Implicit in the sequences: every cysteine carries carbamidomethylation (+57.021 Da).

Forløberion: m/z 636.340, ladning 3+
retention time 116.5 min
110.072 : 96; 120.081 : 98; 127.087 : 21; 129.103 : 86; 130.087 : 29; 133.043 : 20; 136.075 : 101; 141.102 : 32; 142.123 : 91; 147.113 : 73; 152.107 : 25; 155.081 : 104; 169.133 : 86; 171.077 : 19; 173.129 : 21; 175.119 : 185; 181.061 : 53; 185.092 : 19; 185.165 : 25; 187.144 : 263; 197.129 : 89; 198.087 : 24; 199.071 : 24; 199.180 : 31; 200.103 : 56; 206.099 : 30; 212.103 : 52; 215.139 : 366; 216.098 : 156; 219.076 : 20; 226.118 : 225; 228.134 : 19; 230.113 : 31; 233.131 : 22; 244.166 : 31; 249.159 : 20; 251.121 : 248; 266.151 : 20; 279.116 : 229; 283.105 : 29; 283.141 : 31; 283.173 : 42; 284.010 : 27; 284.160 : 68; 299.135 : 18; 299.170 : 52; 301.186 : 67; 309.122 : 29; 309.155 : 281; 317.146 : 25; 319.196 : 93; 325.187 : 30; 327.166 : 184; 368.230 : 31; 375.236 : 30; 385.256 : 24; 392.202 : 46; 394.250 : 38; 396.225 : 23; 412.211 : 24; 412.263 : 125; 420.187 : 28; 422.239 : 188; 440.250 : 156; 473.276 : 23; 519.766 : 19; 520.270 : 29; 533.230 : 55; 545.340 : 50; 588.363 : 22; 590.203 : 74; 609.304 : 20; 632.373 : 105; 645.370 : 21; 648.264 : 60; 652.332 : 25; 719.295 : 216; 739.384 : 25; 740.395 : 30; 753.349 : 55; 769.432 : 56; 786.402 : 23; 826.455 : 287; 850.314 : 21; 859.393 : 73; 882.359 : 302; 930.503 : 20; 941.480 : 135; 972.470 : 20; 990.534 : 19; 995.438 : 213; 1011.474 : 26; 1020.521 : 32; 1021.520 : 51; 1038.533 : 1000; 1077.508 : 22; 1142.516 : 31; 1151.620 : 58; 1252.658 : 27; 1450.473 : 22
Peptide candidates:
- LTSQPGATLPN(deam)GHSGLSLR: almost certain
PTMs: deamidation on N11 | Chemical formula: C81H135N25O28 | Stretches of unproven order: L1-T2, S3-Q4, P5-A7, G15-L16, S17-L18
Labelled peaks: Imm-H = 110.072, y1 = 175.119, a2 = 187.144, b2-H2O = 197.129, int. GAT-H2O = 212.103, b2 = 215.139, int. PGA = 226.118, int. GAT = 230.113, int. QPG = 283.141, b3-H2O = 284.160, int. TSQ-H2O = 299.135, int. TSQ = 317.146, int. PGAT = 327.166, y3 = 375.236, int. PGATL = 440.250, y10++ = 519.766, y5 = 545.340, y6 = 632.373, y15++ = 739.384, y7 = 769.432, y8 = 826.455, y9 = 941.480, y10-H2O = 1020.521, y10 = 1038.533, y11 = 1151.620, y12 = 1252.658

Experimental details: The sample derives from Homo sapiens. Sample conditions: strain: HEK293T; material: cells; method: Q Exactive, data-dependent MS/MS. The digest was prepared with trypsin. For these spectra the fragmentation method was HCD.